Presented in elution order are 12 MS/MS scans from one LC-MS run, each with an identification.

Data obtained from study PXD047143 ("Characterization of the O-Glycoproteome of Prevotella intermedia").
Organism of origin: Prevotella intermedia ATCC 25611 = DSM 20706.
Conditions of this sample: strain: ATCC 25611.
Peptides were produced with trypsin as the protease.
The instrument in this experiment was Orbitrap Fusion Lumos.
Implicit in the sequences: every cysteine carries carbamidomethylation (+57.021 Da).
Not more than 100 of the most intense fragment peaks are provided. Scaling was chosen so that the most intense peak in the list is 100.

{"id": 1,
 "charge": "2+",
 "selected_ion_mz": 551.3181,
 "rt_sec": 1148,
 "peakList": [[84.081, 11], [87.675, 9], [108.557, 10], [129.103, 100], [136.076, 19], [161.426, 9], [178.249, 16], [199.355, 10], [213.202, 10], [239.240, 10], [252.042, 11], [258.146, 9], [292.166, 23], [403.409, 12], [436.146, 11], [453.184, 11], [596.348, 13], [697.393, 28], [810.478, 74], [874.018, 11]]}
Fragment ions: {"y5": 596.348, "y6 +T": 697.393, "y7 +I": 810.478, "b2 +YK": 292.166, "y1-H2O": 129.103, "imm. K-NH3": 84.081, "imm. Y": 136.076}
Peptide call: YKITGKTYK, 90%

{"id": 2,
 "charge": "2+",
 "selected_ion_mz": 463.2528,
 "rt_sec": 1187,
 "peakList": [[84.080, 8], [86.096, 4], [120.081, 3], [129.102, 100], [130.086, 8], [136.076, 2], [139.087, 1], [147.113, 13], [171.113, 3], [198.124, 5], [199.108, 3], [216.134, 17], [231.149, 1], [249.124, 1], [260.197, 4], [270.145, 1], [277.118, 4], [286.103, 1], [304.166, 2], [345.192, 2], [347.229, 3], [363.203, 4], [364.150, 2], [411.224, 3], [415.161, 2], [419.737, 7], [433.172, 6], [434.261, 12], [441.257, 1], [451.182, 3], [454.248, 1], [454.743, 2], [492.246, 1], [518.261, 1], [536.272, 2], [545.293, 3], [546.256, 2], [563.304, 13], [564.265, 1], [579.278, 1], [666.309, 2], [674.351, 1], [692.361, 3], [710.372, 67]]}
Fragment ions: {"y1 +K": 147.113, "y2 +I": 260.197, "y3 +S": 347.229, "y4 +S": 434.261, "y5 +E": 563.304, "y6 +F": 710.372, "y7++ +K": 419.737, "b2 +SK": 216.134, "b3 +F": 363.203, "b4 +E": 492.246, "b5 +S": 579.278, "b6 +S": 666.309, "y1-H2O": 129.102, "y1-NH3": 130.086, "y5-H2O": 545.293, "y6-H2O": 692.361, "y7-NH3++": 411.224, "b2-H2O": 198.124, "b2-NH3": 199.108, "b3-H2O": 345.192, "p-H2O++": 454.248, "p-NH3++": 454.743, "int FE-CO": 249.124, "int FE": 277.118, "int FES": 364.150, "int FESS": 451.182, "imm. K-NH3": 84.080, "imm. L/I": 86.096, "imm. F": 120.081}
Peptide call: SKFESSIK, 99%

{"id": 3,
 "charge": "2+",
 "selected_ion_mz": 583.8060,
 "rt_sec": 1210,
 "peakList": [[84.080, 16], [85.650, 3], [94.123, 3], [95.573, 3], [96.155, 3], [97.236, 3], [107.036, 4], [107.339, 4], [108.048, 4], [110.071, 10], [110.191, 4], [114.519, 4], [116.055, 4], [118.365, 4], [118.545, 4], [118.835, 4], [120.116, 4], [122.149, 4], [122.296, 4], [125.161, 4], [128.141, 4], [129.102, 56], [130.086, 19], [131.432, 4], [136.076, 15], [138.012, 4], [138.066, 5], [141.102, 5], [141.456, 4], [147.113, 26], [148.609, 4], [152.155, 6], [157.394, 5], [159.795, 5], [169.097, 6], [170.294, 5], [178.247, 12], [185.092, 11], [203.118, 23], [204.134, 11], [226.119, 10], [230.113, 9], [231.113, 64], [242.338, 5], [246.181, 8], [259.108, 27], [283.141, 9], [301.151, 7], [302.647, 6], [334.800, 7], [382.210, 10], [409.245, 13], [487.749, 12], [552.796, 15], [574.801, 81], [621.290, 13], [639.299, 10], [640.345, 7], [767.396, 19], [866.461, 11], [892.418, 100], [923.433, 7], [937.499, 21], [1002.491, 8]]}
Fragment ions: {"y1 +K": 147.113, "y2 +V": 246.181, "y3 +Y": 409.245, "y5 +DD": 639.299, "y6 +K": 767.396, "y7 +V": 866.461, "y8 +A": 937.499, "b2 +QT": 230.113, "b3 +A": 301.151, "y1-H2O": 129.102, "y1-NH3": 130.086, "y5-H2O": 621.290, "b3-H2O": 283.141, "b4-H2O": 382.210, "b9-H2O": 1002.491, "p-H2O++": 574.801, "imm. K-NH3": 84.080, "imm. Y": 136.076}
Peptide call: QTAVKDDYVK, 99%

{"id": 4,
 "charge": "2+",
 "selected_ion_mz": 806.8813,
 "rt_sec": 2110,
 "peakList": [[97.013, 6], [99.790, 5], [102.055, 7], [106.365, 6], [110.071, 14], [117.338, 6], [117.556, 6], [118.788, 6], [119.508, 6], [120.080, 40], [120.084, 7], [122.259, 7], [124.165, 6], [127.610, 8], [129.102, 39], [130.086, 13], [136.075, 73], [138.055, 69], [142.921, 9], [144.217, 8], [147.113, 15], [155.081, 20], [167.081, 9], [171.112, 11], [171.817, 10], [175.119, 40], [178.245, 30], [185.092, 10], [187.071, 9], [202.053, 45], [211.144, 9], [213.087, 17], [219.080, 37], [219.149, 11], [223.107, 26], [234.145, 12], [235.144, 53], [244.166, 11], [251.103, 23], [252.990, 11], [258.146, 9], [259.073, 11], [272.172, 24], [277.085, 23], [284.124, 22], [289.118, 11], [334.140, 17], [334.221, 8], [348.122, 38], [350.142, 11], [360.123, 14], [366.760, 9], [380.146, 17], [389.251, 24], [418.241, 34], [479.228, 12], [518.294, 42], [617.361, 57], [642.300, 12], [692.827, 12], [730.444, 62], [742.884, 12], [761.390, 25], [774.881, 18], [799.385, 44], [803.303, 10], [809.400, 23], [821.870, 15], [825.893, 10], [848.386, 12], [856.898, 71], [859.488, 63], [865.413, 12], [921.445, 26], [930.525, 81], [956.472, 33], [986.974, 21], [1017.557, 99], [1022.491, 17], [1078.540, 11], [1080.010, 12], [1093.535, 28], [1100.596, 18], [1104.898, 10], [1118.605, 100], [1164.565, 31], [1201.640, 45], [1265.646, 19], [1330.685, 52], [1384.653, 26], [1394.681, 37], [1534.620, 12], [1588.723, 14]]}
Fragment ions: {"y1 +R": 175.119, "y3 +TL": 389.251, "y4 +E": 518.294, "y5 +V": 617.361, "y6 +I": 730.444, "y7 +E": 859.488, "y8 +A": 930.525, "y9 +S": 1017.557, "y10 +T": 1118.605, "y11 +M[+15.9949]": 1265.646, "y12 +E": 1394.681, "b2 +AM[+15.9949]": 219.080, "b3 +E": 348.122, "y10-H2O": 1100.596, "y11-CH4SO": 1201.640, "y12-CH4SO": 1330.685, "b2-CH4SO": 155.081, "b3-CH4SO": 284.124, "p-CH4SO++": 774.881, "imm. E": 102.055}
Peptide call: AM[+15.9949]EM[+15.9949]TSAEIVETLR, 99%

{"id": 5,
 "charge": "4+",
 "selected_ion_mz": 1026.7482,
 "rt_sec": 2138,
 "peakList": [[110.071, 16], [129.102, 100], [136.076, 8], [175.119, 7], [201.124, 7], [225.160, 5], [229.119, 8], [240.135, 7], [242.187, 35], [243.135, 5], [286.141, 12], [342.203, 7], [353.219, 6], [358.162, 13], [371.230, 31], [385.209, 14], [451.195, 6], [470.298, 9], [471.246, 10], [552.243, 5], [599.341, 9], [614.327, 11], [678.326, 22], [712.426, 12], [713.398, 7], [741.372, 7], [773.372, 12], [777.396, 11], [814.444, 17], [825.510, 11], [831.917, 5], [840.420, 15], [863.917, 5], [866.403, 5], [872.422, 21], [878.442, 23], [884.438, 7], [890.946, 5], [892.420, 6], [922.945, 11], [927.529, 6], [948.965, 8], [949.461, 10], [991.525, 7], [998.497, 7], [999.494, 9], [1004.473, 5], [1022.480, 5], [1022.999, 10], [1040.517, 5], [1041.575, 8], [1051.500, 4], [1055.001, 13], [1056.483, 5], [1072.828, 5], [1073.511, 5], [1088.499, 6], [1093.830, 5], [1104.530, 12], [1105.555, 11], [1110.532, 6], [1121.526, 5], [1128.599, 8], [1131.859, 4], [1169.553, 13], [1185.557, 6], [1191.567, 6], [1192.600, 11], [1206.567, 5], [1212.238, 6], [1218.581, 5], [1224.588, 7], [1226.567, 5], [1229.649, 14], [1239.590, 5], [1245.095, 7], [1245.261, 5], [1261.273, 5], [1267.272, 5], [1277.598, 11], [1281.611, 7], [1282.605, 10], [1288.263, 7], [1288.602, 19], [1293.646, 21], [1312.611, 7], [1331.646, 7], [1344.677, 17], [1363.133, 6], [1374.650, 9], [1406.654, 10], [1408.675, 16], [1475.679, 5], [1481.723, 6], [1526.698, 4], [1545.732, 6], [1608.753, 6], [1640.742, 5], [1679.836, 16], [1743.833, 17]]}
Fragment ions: {"y1 +R": 175.119, "y6": 678.326, "y7 +V": 777.396, "y8 +T": 878.442, "y9 +I": 991.525, "y11 +SN": 1192.600, "y12 +T": 1293.646, "y13 +D": 1408.675, "y14 +H": 1545.732, "y14++": 773.372, "y16 +PT": 1743.833, "y16++": 872.422, "y17++ +T": 922.945, "y18++ +Y": 1004.473, "y19++ +T": 1055.001, "y20++ +V": 1104.530, "y22++ +DE": 1226.567, "y24++ +AT": 1312.611, "y25++ +T": 1363.133, "y26++ +S": 1406.654, "y30+++": 1093.830, "y33+++ +ELI": 1212.238, "y34+++ +V": 1245.261, "y35+++ +E": 1288.263, "b2 +LK": 242.187, "b3 +E": 371.230, "b4 +V": 470.298, "b5 +E": 599.341, "b6 +L": 712.426, "b7 +I": 825.510, "b9 +SE": 1041.575, "b16++": 884.438, "b17++ +E": 948.965, "b18++ +V": 998.497, "y6-CH4SO": 614.327, "y7-CH4SO": 713.398, "y8-CH4SO": 814.444, "y9-CH4SO": 927.529, "y11-CH4SO": 1128.599, "y12-CH4SO": 1229.649, "y13-CH4SO": 1344.677, "y14-CH4SO++": 741.372, "y16-CH4SO": 1679.836, "y16-CH4SO++": 840.420, "y17-CH4SO++": 890.946, "y19-CH4SO++": 1022.999, "y26-CH4SO++": 1374.650, "b2-NH3": 225.160, "b3-H2O": 353.219, "b19-NH3++": 1040.517, "int IS": 201.124, "int EV": 229.119, "int EL": 243.135, "int VGE": 286.141, "int VEL": 342.203, "int EVE": 358.162, "int PTHD": 451.195, "int EVEL": 471.246, "int PTHDT": 552.243, "imm. H": 110.071, "imm. Y": 136.076, "b17++ M+1": 949.461, "y35+++ M+1": 1288.602}
Peptide call: LKEVELISENHSTATDEVTYTPTHDTSNITVGEM[+15.9949]VAR, 99%

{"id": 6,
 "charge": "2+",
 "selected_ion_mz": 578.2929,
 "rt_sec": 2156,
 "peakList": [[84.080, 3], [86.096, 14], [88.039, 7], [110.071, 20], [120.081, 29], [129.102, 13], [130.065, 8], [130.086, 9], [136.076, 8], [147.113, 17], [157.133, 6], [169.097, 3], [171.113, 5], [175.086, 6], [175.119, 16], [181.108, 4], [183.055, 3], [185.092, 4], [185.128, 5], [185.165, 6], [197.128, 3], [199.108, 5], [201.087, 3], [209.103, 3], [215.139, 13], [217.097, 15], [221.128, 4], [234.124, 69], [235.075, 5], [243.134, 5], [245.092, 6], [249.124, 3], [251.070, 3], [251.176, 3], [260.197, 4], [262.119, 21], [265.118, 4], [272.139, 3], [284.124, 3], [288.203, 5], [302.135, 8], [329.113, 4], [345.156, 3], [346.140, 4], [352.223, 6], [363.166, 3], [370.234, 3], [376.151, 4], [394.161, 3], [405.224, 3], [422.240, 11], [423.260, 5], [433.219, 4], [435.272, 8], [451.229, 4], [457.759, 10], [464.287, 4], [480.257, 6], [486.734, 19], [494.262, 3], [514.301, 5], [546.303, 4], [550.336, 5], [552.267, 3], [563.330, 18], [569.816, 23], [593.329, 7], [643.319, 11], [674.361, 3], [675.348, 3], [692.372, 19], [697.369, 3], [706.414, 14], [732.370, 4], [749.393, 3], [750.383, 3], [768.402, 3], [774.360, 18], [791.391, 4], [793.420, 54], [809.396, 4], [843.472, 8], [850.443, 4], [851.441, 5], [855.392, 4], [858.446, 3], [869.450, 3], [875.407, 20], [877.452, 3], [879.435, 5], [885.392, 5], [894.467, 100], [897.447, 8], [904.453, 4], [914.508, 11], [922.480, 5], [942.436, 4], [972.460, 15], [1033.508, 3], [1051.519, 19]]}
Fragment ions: {"y1 +R": 175.119, "y2 +L": 288.203, "y3 +F": 435.272, "y4 +Q": 563.330, "y5 +E": 692.372, "y6 +T": 793.420, "y7 +T": 894.467, "b2 +NF": 262.119, "b3 +T": 363.166, "y4-NH3": 546.303, "y5-H2O": 674.361, "y5-NH3": 675.348, "b2-NH3": 245.092, "b3-H2O": 345.156, "b3-NH3": 346.140, "a2": 234.124, "int FT-CO": 221.128, "int FT": 249.124, "imm. L/I": 86.096, "imm. F": 120.081}
Peptide call: NFTTEQFLR, 99%
Probable second peptide in the scan: ELAHLEGFLK, charge 2, m/z 578.82; its peaks: y1 147.113, b2 243.134, y2 260.197, b4 451.229, y4 464.287, y5 593.329, y6 706.414, b7 750.383, y7 843.472, b8 897.447, y8 914.508

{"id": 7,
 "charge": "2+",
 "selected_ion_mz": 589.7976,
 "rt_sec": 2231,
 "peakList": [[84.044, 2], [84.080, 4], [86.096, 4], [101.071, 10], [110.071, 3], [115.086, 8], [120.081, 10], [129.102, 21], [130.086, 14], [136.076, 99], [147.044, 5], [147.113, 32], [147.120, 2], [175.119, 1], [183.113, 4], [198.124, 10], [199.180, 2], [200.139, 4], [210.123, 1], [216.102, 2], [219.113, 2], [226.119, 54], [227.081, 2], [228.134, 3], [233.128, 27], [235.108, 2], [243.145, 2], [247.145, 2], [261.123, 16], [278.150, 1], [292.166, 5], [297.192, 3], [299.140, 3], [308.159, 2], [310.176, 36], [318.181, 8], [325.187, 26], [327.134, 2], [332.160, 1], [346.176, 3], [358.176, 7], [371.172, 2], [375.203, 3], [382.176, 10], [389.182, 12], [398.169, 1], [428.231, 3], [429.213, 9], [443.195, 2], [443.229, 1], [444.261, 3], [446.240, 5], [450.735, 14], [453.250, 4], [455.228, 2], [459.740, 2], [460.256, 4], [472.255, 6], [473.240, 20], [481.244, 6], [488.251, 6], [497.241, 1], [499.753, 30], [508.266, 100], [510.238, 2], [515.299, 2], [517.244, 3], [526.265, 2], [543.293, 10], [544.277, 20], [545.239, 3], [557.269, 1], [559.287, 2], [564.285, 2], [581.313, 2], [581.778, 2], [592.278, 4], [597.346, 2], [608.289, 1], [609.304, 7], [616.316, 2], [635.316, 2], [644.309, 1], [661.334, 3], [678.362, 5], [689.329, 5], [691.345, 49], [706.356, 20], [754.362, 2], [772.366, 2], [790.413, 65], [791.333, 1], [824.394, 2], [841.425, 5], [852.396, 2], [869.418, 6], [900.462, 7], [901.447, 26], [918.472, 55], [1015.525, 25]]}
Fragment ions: {"y1 +K": 147.113, "y2 +Y": 310.176, "y3 +Y": 473.240, "y4 +A": 544.277, "y5 +F": 691.345, "y5++": 346.176, "y6 +V": 790.413, "y7 +Q": 918.472, "y7++": 459.740, "y8 +P": 1015.525, "y8++": 508.266, "b2 +YP": 261.123, "b3 +Q": 389.182, "b4 +V": 488.251, "b5 +F": 635.316, "b6 +A": 706.356, "b7 +Y": 869.418, "y1-H2O": 129.102, "y1-NH3": 130.086, "y2-H2O": 292.166, "y3-H2O": 455.228, "y4-H2O": 526.265, "y7-NH3": 901.447, "y8-NH3++": 499.753, "b3-H2O": 371.172, "b6-NH3": 689.329, "b7-NH3": 852.396, "a2": 233.128, "a4": 460.256, "a6": 678.362, "a7": 841.425, "int PQ-CO": 198.124, "int QV-CO": 200.139, "int FA": 219.113, "int PQ": 226.119, "int QV": 228.134, "int AY": 235.108, "int VF": 247.145, "int YY-CO": 299.140, "int VFA": 318.181, "int PQV": 325.187, "int YY": 327.134, "int QVF": 375.203, "int FAY": 382.176, "int AYY": 398.169, "int QVFA": 446.240, "int PQVF": 472.255, "int VFAY": 481.244, "int PQVFA": 543.293, "int FAYY": 545.239, "imm. Q-NH3": 84.044, "imm. K-NH3": 84.080, "imm. Q": 101.071, "imm. F": 120.081, "imm. Y": 136.076}
Peptide call: YPQVFAYYK, 99%

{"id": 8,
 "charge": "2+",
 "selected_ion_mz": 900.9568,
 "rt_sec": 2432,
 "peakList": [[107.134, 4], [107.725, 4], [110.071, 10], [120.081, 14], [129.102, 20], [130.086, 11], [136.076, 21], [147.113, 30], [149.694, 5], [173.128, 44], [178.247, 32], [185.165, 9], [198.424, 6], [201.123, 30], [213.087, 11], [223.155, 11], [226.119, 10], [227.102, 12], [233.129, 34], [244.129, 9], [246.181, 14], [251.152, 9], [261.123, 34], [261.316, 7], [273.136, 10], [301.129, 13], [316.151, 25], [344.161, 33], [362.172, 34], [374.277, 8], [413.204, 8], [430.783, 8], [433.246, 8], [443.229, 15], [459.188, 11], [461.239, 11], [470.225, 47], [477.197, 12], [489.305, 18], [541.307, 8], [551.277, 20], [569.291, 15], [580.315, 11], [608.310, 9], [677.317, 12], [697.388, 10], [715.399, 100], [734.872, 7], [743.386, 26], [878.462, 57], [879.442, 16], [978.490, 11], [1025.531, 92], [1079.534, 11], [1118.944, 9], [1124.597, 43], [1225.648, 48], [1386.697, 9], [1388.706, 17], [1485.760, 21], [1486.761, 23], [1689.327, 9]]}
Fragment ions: {"y1 +K": 147.113, "y2 +V": 246.181, "y3 +K": 374.277, "y4 +D": 489.305, "y6 +PE": 715.399, "y7 +Y": 878.462, "y8 +F": 1025.531, "y9 +V": 1124.597, "y10 +T": 1225.648, "y11 +Y": 1388.706, "y12 +P": 1485.760, "y12++": 743.386, "b2 +SL": 201.123, "b3 +D": 316.151, "b4 +P": 413.204, "b6 +YT": 677.317, "y1-H2O": 129.102, "y1-NH3": 130.086, "y6-H2O": 697.388, "y12-NH3++": 734.872, "a2": 173.128, "int DP": 213.087, "int PE": 227.102, "int PY-CO": 233.129, "int DK": 244.129, "int PY": 261.123, "int PYT-H2O": 344.161, "int PYT": 362.172, "int PYTV": 461.239, "int PEDK": 470.225, "int DPYT": 477.197, "int PEDKV": 569.291, "int PYTVF": 608.310, "imm. F": 120.081, "imm. Y": 136.076, "y12 M+1": 1486.761}
Peptide call: SLDPYTVFYPEDKVK, 99%

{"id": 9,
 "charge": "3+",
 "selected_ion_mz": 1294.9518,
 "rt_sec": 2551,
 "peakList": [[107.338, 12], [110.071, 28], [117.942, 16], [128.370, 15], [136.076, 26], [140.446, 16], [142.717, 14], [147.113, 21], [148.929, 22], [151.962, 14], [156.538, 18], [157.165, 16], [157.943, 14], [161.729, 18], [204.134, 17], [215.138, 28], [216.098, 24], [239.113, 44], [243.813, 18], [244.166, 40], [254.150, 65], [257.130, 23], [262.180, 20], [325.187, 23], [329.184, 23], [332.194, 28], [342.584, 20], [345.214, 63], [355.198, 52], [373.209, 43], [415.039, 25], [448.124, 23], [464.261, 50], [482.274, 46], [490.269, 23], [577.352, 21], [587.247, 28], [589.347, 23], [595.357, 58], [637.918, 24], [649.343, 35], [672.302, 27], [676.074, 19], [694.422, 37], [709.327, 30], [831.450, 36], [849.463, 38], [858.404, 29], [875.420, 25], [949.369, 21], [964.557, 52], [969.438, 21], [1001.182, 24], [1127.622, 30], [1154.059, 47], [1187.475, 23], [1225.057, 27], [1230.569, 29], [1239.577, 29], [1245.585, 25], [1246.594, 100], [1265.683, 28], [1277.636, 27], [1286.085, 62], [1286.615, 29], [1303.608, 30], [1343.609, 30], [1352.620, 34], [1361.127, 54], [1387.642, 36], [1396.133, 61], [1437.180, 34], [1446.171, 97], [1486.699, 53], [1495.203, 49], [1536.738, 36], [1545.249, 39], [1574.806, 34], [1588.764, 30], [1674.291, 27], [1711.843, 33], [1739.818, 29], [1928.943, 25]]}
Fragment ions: {"y1 +K": 147.113, "y2 +P": 244.166, "y3 +T": 345.214, "y4 +H": 482.274, "y5 +I": 595.357, "y6 +V": 694.422, "y9 +GNV": 964.557, "y10 +Y": 1127.622, "y14": 1574.806, "y15 +H": 1711.843, "y22++": 1239.577, "y23++ +Q": 1303.608, "y24++ +D": 1361.127, "y26++ +VA": 1446.171, "y28++ +VV": 1545.249, "y29++ +S": 1588.764, "y31++ +GN": 1674.291, "b4": 373.209, "b13": 1277.636, "y4-H2O": 464.261, "y5-H2O": 577.352, "y22-H2O++": 1230.569, "y24-NH3++": 1352.620, "y25-H2O++": 1387.642, "y26-H2O++": 1437.180, "y27-H2O++": 1486.699, "y28-NH3++": 1536.738, "b3-H2O": 254.150, "b4-H2O": 355.198, "b9-H2O": 875.420, "int TL": 215.138, "int NT": 216.098, "int TH": 239.113, "imm. H": 110.071, "imm. Y": 136.076}
Peptide call: GTLTYGNSVVVADQGDYNTDTHDANFYGNVVIHTPK, 90%

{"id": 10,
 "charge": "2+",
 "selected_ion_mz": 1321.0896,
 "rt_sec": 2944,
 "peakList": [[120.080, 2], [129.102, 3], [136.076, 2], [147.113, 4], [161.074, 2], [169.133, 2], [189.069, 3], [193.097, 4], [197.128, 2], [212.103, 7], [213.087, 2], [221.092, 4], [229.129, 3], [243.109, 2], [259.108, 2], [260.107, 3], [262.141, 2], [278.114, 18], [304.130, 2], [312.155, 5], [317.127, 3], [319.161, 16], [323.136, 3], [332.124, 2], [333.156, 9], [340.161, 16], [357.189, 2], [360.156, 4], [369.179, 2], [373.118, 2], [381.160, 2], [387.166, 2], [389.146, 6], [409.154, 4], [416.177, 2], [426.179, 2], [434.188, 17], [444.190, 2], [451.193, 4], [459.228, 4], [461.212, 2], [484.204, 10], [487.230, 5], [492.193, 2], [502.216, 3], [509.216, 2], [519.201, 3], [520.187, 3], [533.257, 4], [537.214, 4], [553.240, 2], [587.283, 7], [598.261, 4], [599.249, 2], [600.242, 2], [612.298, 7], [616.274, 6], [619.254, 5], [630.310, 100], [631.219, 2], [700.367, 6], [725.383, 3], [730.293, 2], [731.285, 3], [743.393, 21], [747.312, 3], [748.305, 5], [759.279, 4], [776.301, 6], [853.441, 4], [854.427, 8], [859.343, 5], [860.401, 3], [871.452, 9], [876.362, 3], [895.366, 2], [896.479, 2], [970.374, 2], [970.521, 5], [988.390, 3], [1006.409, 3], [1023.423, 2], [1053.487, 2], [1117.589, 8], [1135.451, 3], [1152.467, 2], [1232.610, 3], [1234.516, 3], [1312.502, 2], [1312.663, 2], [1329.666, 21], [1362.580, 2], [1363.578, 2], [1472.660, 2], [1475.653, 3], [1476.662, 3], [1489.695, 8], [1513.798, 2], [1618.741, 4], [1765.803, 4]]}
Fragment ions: {"y1 +K": 147.113, "y2 +D": 262.141, "y3 +G": 319.161, "y4 +D": 434.188, "y5 +V": 533.257, "y6 +P": 630.310, "y7 +L": 743.393, "y8 +Q": 871.452, "y9 +V": 970.521, "y10 +F": 1117.589, "y11 +D": 1232.610, "y12 +P": 1329.666, "y13 +C": 1489.695, "y14 +E": 1618.741, "y15 +F": 1765.803, "b2 +GY": 221.092, "b3 +G": 278.114, "b4 +M": 409.154, "b5 +Q": 537.214, "b7 +PN": 748.305, "b8 +Q": 876.362, "b10 +FE": 1152.467, "b11 +C": 1312.502, "y1-H2O": 129.102, "y4-H2O": 416.177, "y6-H2O": 612.298, "y7-H2O": 725.383, "y8-H2O": 853.441, "y8-NH3": 854.427, "y13-NH3": 1472.660, "b5-H2O": 519.201, "b5-NH3": 520.187, "b7-H2O": 730.293, "b7-NH3": 731.285, "b8-NH3": 859.343, "b9-NH3": 1006.409, "b10-NH3": 1135.451, "a2": 193.097, "a4": 381.160, "a5": 509.216, "int GM-CO": 161.074, "int PV-CO": 169.133, "int GM": 189.069, "int PV": 197.128, "int PN": 212.103, "int PD": 213.087, "int NQ": 243.109, "int MQ": 260.107, "int PVD": 312.155, "int GMQ": 317.127, "int QPN": 340.161, "int PDF": 360.156, "int PVDG": 369.179, "int CPD": 373.118, "int PVDGD": 484.204, "int PNQF": 487.230, "int PDFVQ": 587.283, "int PNQFE": 616.274, "int PDFVQL": 700.367, "int PNQFEC": 776.301, "imm. F": 120.080, "imm. Y": 136.076}
Peptide call: GYGMQPNQFECPDFVQLPVDGDK, 99%

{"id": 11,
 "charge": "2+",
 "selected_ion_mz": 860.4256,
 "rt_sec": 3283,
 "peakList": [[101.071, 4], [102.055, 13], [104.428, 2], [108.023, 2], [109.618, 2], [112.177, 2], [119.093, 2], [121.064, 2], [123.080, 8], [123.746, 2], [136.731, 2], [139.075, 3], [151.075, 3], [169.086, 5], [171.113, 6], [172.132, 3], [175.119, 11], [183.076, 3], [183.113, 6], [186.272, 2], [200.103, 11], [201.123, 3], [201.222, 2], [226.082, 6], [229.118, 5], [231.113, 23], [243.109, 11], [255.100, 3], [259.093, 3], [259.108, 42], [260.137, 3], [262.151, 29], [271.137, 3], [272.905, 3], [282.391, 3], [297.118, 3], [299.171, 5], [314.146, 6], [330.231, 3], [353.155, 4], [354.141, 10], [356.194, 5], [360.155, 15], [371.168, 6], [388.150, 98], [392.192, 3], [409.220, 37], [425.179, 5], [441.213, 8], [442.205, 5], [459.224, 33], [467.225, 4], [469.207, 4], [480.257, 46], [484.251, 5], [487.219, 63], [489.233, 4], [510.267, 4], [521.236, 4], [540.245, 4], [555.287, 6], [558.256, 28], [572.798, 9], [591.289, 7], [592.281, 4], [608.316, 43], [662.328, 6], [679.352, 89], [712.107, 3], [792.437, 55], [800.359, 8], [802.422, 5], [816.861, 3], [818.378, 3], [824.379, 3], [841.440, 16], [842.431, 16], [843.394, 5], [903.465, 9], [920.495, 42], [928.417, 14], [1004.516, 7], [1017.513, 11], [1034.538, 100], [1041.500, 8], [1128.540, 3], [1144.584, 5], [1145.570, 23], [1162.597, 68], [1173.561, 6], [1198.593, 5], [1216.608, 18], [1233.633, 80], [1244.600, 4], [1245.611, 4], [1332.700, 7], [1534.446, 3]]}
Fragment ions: {"y1 +R": 175.119, "y2 +S": 262.151, "y3 +F": 409.220, "y4 +A": 480.257, "y5 +Q": 608.316, "y6 +A": 679.352, "y7 +L": 792.437, "y8 +Q": 920.495, "y9 +N": 1034.538, "y10 +Q": 1162.597, "y11 +A": 1233.633, "y12 +V": 1332.700, "b2 +[-17.0265]-QF": 259.108, "b3 +E": 388.150, "b4 +V": 487.219, "b5 +A": 558.256, "b7 +QN": 800.359, "b8 +Q": 928.417, "b9 +L": 1041.500, "y3-NH3": 392.192, "y5-NH3": 591.289, "y6-NH3": 662.328, "y8-NH3": 903.465, "y9-NH3": 1017.513, "y10-H2O": 1144.584, "y10-NH3": 1145.570, "y10-H2O++": 572.798, "y11-NH3": 1216.608, "b4-H2O": 469.207, "b5-H2O": 540.245, "a2": 231.113, "a3": 360.155, "a4": 459.224, "int VA": 171.113, "int AQ": 200.103, "int EV-CO": 201.123, "int EV": 229.118, "int QN": 243.109, "int VAQ": 299.171, "int AQN": 314.146, "int NQL": 356.194, "int QNQ": 371.168, "int AQNQ": 442.205, "int QNQL": 484.251, "imm. Q": 101.071, "imm. E": 102.055}
Peptide call: [-17.0265]-QFEVAQNQLAQAFSR, 99%

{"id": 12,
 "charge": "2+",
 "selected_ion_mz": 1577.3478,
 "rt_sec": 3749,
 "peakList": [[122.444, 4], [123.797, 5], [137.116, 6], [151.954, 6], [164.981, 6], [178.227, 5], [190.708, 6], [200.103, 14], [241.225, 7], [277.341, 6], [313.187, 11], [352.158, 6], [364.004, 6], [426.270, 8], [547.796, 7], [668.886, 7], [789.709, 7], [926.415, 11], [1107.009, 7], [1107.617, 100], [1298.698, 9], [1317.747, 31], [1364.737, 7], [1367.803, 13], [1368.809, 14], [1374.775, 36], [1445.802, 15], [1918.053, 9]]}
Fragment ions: {"y10": 1107.617, "y12 +PI": 1317.747, "y13 +G": 1374.775, "y14 +A": 1445.802, "y18": 1918.053, "y26++": 1364.737, "b2 +AQ": 200.103, "b3 +I": 313.187, "b4 +L": 426.270}
Peptide call: AQILPSGVNDQLDLLMAGPIPPNPTELIAR, 90%